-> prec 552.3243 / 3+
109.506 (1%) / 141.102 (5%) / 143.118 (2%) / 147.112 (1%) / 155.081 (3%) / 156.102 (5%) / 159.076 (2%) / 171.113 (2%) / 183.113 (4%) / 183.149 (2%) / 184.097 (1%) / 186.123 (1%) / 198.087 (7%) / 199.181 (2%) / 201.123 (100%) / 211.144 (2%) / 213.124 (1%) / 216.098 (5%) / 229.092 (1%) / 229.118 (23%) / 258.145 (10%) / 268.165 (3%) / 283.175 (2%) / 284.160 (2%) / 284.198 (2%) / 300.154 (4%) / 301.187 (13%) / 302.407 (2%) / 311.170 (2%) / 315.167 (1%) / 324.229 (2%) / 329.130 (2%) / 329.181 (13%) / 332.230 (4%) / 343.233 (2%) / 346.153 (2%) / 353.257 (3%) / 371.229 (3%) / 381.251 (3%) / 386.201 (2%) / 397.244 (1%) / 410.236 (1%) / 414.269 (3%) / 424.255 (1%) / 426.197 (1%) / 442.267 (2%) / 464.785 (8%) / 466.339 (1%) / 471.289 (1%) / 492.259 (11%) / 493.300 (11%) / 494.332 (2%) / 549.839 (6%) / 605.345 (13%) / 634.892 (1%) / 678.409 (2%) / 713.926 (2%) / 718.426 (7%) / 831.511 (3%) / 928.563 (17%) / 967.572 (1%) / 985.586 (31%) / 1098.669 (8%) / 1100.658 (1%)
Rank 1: DIASGLIGPLIIC(cam)K(cam)K - more likely than not, 80% / DIASGLIGPLIIC(cam)KK(cam) - less likely, 5%
Positional isomers that this scan does not fully resolve.
Protein: Ceruloplasmin (CP, P00450)
Position in protein: 188-202
Organism: Homo sapiens
Neutral mass: 1653.951 Da
Ions assigned (best match):
109.506 (1%) ? / 141.102 (5%) ? / 143.118 (2%) int. GL-CO / 147.112 (1%) y1 / 155.081 (3%) int. GP / 156.102 (5%) ? / 159.076 (2%) int. AS / 171.113 (2%) int. GL / 183.113 (4%) ? / 183.149 (2%) int. PL-CO / 184.097 (1%) ? / 186.123 (1%) ? / 198.087 (7%) int. ASG-H2O / 199.181 (2%) ? / 201.123 (100%) a2 / 211.144 (2%) int. PL / 213.124 (1%) ? / 216.098 (5%) int. ASG / 229.092 (1%) ? / 229.118 (23%) b2 / 258.145 (10%) int. SGL / 268.165 (3%) int. IGP / 283.175 (2%) ? / 284.160 (2%) ? / 284.198 (2%) int. GLI / 300.154 (4%) b3 / 301.187 (13%) ? / 302.407 (2%) ? / 311.170 (2%) ? / 315.167 (1%) ? / 324.229 (2%) int. PLI / 329.130 (2%) ? / 329.181 (13%) int. IASG / 332.230 (4%) y2 / 343.233 (2%) ? / 346.153 (2%) int. C(cam)K(cam) / 353.257 (3%) ? / 371.229 (3%) int. SGLI / 381.251 (3%) int. LIGP / 386.201 (2%) ? / 397.244 (1%) ? / 410.236 (1%) ? / 414.269 (3%) ? / 424.255 (1%) ? / 426.197 (1%) b5-H2O / 442.267 (2%) ? / 464.785 (8%) y7^2+ / 466.339 (1%) ? / 471.289 (1%) ? / 492.259 (11%) y3 / 493.300 (11%) y8^2+ / 494.332 (2%) ? / 549.839 (6%) y9^2+ / 605.345 (13%) y4 / 634.892 (1%) y11^2+ / 678.409 (2%) y12^2+ / 713.926 (2%) y13^2+ / 718.426 (7%) y5 / 831.511 (3%) y6 / 928.563 (17%) y7 / 967.572 (1%) ? / 985.586 (31%) y8 / 1098.669 (8%) y9 / 1100.658 (1%) ?

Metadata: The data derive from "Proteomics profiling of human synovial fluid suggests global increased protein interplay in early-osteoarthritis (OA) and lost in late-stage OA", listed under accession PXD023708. The specimen is from Homo sapiens. Conditions of this sample: material: synovial fluid; clinical group: knee osteoarthritis. Peptides were produced with trypsin as the protease. Precursors were fragmented using HCD; instrument: Q Exactive HF-X.